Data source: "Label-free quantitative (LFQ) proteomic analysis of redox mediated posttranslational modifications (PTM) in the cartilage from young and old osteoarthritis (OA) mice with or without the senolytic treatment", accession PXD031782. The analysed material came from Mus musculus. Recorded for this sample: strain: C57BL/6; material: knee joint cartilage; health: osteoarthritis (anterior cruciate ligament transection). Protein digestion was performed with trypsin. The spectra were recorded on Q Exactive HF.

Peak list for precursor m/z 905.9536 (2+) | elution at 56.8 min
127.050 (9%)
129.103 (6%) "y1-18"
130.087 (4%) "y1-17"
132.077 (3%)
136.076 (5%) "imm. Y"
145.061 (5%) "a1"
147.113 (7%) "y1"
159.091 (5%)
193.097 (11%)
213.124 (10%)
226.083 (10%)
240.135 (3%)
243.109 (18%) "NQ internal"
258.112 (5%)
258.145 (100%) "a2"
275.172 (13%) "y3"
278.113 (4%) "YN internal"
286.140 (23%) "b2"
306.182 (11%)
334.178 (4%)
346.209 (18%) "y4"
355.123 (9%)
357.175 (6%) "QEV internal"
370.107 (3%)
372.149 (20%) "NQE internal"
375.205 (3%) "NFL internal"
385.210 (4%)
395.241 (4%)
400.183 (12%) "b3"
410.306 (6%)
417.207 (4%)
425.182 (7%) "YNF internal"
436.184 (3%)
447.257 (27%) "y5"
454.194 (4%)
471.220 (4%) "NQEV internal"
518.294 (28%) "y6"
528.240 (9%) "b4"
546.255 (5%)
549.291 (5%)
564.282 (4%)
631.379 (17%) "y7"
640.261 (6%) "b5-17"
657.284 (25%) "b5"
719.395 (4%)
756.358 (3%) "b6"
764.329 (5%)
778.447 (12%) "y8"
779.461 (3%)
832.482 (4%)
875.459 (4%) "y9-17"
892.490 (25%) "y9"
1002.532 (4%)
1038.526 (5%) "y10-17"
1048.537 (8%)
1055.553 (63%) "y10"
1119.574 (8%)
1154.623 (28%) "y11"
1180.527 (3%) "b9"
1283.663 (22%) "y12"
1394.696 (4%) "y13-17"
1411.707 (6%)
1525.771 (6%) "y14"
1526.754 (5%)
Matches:
* (+57.02)-DINQEVYNFLATAGAK (fair)
Measured neutral mass: 1809.893 Da